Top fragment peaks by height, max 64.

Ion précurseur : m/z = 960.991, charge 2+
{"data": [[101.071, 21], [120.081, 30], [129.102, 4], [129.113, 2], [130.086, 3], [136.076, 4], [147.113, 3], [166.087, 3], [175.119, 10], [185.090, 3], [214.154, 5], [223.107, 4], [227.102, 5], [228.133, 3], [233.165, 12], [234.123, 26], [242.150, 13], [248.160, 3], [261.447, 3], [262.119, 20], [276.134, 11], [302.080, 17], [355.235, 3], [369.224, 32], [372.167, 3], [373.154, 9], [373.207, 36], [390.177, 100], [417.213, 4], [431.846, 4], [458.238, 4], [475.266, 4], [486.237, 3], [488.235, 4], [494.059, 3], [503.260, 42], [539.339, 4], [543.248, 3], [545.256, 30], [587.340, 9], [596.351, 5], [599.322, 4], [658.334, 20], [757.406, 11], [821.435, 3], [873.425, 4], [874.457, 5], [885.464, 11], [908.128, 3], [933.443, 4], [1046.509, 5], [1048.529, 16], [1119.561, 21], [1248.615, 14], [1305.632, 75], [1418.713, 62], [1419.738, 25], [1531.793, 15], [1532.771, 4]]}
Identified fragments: b(3) (390.177) | y(12) (1305.632) | y(13) (1418.713) | b(4) (503.260) | y(3) (373.207) | y(5) (545.256) | F immonium (120.081) | a(2) (234.123) | y(10) (1119.561) | Q immonium (101.071) | b(2) (262.119) | y(6) (658.334) | y(9) (1048.529) | y(14) (1531.793) | y(11) (1248.615) | internal QI (242.150) | y(7) (757.406) | internal FQ (276.134) | y(8) (885.464) | b(3)-NH3 (373.154) | internal PE (227.102) | internal QI-CO (214.154) | y(1)-H2O (129.102) | a(4) (475.266) | y(4) (488.235) | Y immonium (136.076) | b(5)-NH3 (599.322) | b(4)-NH3 (486.237) | internal QIL (355.235) | y(1) (147.113) | b(3)-H2O (372.167) | internal QV (228.133) | y(15)-H2O^2 (821.435) | y(1)-NH3 (130.086)
Peptide call: NFQILGEAYQVLGDPEK - 0.99
Modified residues: none
Monoisotopic mass: 1919.9629 Da
Source protein: (thale cress) hypothetical protein (At4g39150, A0A384LIF6)
Observed mass: 1919.967 Da
Residues the ladder does not order: N1-F2, P15-E16

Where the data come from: Taxonomy: Arabidopsis thaliana. Sample details: strain: Columbia-0; genotype: wild type. Peptides were produced with trypsin as the protease. Instrument = Q Exactive HF; fragmentation = HCD.